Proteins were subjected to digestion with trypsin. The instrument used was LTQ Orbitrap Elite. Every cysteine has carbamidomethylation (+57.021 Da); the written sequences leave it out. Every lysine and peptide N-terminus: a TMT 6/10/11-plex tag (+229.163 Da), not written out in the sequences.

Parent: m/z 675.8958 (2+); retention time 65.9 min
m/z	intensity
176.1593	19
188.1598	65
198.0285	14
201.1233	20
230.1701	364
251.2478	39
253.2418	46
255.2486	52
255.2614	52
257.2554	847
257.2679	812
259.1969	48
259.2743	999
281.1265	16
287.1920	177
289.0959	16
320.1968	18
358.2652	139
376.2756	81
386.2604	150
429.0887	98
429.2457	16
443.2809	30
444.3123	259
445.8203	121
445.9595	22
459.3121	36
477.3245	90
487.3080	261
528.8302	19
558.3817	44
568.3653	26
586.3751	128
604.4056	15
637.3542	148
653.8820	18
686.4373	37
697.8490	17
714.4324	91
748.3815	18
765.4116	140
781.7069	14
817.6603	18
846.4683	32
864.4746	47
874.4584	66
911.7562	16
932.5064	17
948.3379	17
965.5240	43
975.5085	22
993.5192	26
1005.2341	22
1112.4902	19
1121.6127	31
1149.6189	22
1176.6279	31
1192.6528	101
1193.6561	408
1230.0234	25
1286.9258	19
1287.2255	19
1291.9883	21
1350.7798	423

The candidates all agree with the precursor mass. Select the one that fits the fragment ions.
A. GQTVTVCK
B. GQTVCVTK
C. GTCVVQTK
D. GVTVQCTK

GVTVQCTK (D). The matched b and y ions number 3 for A, 5 for B, 5 for C and 13 for D.

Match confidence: 0.99
Peaks accounted for: 230.1701 -> cleaved tag; 259.1969 -> a_1; 287.1920 -> b_1; 358.2652 -> a_2; 376.2756 -> y_1; 386.2604 -> b_2; 459.3121 -> a_3; 477.3245 -> y_2; 487.3080 -> b_3; 558.3817 -> a_4; 568.3653 -> b_4-H2O; 586.3751 -> b_4; 637.3542 -> y_3; 686.4373 -> a_5; 714.4324 -> b_5; 748.3815 -> y_4-NH3; 765.4116 -> y_4; 846.4683 -> y_5-H2O; 864.4746 -> y_5; 874.4584 -> b_6; 965.5240 -> y_6; 975.5085 -> b_7; 1350.7798 -> p